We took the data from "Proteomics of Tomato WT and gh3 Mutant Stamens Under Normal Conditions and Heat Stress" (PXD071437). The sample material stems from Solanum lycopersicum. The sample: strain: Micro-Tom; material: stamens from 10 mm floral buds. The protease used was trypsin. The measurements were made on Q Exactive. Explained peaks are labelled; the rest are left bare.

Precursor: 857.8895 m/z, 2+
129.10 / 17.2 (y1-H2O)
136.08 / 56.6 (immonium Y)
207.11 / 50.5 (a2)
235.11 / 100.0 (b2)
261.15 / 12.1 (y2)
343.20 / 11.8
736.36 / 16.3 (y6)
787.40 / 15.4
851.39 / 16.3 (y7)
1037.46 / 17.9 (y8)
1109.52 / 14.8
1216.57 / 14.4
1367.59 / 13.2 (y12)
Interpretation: YALSGDAWDSM[Oxidation]IQNK
Est. probability: 90%
Mods: oxidation on M11
Elemental formula: C74H111N19O26S
Precursor mass error: -1.4 ppm
Matched intensity: 84%
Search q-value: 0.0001
Species: Solanum lycopersicum
Precursor neutral mass: 1713.764 Da